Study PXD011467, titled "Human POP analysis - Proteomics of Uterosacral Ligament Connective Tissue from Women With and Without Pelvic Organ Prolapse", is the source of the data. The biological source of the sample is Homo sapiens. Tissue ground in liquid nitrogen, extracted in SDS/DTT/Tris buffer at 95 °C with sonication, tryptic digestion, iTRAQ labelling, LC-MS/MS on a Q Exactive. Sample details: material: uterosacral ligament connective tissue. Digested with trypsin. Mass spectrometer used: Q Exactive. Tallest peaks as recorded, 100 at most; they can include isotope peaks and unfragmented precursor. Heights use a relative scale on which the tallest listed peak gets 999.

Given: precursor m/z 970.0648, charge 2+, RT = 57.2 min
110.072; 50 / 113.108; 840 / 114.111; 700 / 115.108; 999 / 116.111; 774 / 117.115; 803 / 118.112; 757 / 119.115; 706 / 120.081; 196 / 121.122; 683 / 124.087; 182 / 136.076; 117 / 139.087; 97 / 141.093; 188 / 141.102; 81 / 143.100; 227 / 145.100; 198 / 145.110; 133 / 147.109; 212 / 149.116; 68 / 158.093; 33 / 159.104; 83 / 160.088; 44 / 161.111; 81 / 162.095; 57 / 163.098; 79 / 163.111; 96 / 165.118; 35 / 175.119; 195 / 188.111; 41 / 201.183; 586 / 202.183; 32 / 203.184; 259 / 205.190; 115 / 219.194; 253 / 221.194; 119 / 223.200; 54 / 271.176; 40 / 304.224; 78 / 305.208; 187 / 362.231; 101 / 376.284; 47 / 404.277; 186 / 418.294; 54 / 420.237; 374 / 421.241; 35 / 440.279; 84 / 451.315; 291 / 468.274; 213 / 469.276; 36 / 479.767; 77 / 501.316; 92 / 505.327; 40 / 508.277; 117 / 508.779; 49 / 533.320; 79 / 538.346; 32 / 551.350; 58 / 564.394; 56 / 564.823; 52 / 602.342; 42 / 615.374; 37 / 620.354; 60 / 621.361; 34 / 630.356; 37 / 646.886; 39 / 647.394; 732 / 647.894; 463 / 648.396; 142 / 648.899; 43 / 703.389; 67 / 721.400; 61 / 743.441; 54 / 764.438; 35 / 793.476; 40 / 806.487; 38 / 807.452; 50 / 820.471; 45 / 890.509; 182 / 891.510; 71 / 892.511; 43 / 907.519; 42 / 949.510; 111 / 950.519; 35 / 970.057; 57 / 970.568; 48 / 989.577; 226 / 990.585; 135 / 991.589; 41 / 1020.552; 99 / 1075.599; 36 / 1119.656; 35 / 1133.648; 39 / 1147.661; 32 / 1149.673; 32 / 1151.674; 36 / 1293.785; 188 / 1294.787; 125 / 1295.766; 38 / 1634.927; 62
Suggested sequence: (itraq8)-DLSTVEALQNLK(itraq8)
Confidence in the match: near certain
Lower-ranked matches: none found
Molecular formula: C71[13C]14H147N21[15N]2O27
Theoretical neutral mass: 1938.1247 Da
Protein: Acidic leucine-rich nuclear phosphoprotein 32 family member E (ANP32E, Q9BTT0)
Residues: 102-113
Observed mass: 1938.115 Da
Residues whose order the peaks leave open: L8-N10
Fragment ions: tag reporter = 113.108; tag reporter = 114.111; tag reporter = 115.108; tag reporter = 116.111; tag reporter = 117.115; tag reporter = 118.112; tag reporter = 119.115; tag reporter = 121.122; whole tag = 305.208; b1 = 420.237; b1 isotope = 421.241; y1 = 451.315; a2 = 505.327; b2 = 533.320; y2 = 564.394; b3-H2O = 602.342; b3 = 620.354; b3 isotope = 621.361; b4-H2O = 703.389; b4 = 721.400; b5 = 820.471; b6 = 949.510; b6 isotope = 950.519; b7 = 1020.552; y7 = 1119.656